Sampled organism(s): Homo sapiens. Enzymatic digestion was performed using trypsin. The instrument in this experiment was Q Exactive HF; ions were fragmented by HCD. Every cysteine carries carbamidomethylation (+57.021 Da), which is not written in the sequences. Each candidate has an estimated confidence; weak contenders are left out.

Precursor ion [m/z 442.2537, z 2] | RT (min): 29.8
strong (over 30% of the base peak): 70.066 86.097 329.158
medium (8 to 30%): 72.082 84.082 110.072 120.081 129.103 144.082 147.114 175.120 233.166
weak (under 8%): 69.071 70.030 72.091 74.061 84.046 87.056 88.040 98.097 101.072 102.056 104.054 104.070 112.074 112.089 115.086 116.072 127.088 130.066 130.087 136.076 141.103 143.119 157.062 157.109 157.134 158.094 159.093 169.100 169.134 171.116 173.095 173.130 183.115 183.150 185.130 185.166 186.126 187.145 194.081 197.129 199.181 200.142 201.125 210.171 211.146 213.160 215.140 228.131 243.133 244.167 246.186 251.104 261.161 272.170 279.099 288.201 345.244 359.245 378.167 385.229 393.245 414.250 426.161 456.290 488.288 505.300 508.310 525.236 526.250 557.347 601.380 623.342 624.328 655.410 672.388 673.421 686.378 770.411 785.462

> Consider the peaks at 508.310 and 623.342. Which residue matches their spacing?
The residue matching the gap of 115.032 is aspartate (D), residue mass 115.027.

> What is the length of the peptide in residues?
Number of residues: 7.

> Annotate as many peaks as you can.
72.082 imm. V | 84.082 imm. K-NH3 | 86.097 imm. L/I | 88.040 imm. D | 120.081 imm. F | 129.103 y1-H2O+ | 130.087 y1-NH3+ | 136.076 imm. Y | 147.114 y1+ | 233.166 a2+ | 246.186 y2+ | 261.161 b2+ | 345.244 y3+ | 378.167 internal DYV | 508.310 y4+ | 525.236 internal FDYV | 623.342 y5+ | 770.411 y6+

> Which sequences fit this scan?
LFDYVVK, 99%

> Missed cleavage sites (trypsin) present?
No site was missed.

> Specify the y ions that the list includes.
y1, y2, y3, y4, y5 and y6.